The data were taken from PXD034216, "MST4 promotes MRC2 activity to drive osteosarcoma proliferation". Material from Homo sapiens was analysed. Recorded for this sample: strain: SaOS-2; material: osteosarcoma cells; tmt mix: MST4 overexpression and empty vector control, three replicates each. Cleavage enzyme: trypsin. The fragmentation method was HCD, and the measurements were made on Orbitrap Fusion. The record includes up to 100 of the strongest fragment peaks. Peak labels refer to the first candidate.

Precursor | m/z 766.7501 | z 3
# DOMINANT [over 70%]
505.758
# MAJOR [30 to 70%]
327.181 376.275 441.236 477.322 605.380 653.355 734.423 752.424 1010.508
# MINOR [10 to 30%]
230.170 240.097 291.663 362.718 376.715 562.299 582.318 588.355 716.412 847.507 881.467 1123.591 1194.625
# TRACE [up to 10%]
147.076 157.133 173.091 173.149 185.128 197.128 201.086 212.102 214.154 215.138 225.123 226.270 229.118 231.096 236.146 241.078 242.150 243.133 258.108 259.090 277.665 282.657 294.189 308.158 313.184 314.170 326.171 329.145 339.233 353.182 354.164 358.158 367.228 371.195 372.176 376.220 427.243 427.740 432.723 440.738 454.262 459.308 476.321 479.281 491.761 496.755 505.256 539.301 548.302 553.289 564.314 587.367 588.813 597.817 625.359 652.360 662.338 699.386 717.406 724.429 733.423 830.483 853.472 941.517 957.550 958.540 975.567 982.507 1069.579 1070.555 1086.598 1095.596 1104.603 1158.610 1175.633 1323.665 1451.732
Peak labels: y1 at 376.275, y2 at 477.322, y3 at 605.380, y4 at 734.423, y5 at 847.507, y6 at 975.567, y7 at 1104.603, b1 at 367.228, b2 at 454.262, b3 at 582.318, b3++ at 291.663, b4 at 653.355, b4++ at 327.181, b5 at 752.424, b5++ at 376.715, b6 at 881.467, b6++ at 441.236, b7 at 1010.508, b7++ at 505.758, b8 at 1123.591, b8++ at 562.299, b9 at 1194.625, b9++ at 597.817, b10 at 1323.665, b10++ at 662.338, b11 at 1451.732, y2-H2O at 459.308, y3-H2O at 587.367, y3-NH3 at 588.355, y3-H2O++ at 294.189, y4-H2O at 716.412, y5-NH3 at 830.483, y6-H2O at 957.550, y6-NH3 at 958.540, y6-H2O++ at 479.281, y7-H2O at 1086.598, y8-NH3 at 1158.610, b3-H2O at 564.314, b3-H2O++ at 282.657, b6-NH3++ at 432.723, b7-H2O++ at 496.755, b8-H2O++ at 553.289, b9-H2O++ at 588.813, a1 at 339.233, a4 at 625.359, a5 at 724.429, a6 at 853.472, a7 at 982.507, a8 at 1095.596, LA-CO internal at 157.133, AE-CO internal at 173.091, LA internal at 185.128, AE internal at 201.086, QL-CO internal at 214.154, EL-CO internal at 215.138, EL-H2O internal at 225.123, VE internal at 229.118, EE-CO internal at 231.096, EQ-H2O internal at 240.097, QL internal at 242.150, EL internal at 243.133, EQ internal at 258.108, EE internal at 259.090, ELA internal at 314.170, AEQ internal at 329.145, EEL-H2O internal at 354.164, VEE internal at 358.158, EEL internal at 372.176, tag ion at 230.170
Ranked matches:
* (tmt)-HSQAVEELAEQLEQTK(tmt), 99%
Mods: a TMT 6/10/11-plex tag on the N-terminus and a TMT 6/10/11-plex tag on K16
Elemental formula: C93[13C]8H166N24[15N]2O34
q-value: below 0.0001
Residues whose order the peaks leave open: none